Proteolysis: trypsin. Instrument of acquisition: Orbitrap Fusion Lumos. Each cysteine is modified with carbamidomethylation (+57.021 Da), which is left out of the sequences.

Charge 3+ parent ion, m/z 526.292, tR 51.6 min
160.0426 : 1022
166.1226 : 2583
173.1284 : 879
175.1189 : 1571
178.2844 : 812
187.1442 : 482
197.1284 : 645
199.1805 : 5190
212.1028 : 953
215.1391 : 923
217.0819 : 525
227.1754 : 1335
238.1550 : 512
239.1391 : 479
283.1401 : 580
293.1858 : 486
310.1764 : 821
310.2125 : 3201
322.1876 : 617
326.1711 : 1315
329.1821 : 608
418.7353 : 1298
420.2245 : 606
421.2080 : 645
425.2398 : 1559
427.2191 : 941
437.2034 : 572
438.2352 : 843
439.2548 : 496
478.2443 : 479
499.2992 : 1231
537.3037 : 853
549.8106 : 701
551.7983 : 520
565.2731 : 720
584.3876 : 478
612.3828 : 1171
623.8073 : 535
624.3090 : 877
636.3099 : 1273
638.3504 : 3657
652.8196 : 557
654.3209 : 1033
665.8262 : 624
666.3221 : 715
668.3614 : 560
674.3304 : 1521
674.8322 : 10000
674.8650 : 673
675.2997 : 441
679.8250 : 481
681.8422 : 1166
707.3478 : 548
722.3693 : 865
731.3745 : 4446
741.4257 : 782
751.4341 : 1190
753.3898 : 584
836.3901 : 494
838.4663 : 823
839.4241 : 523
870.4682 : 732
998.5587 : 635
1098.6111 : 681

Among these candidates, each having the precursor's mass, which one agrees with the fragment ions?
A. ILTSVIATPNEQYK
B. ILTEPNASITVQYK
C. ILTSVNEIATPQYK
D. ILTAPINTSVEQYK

B, i.e. ILTEPNASITVQYK. The b and y ions that match come to 3 for A, 8 for B, 3 for C and 4 for D.

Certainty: very strong, 99%
Peak assignments:
y2+ 310.1764
y3+ 438.2352
y4+ 537.3037
y5+ 638.3504
y6+ 751.4341
y7+ 838.4663
b2+ 227.1754
b6+ 668.3614
y3-H2O+ 420.2245
y3-NH3+ 421.2080
y10-H2O++ 551.7983
b3-H2O+ 310.2125
b4-H2O+ 439.2548
b7-NH3+ 722.3693
a2+ 199.1805
internal-PNA 283.1401
internal-TVQ 329.1821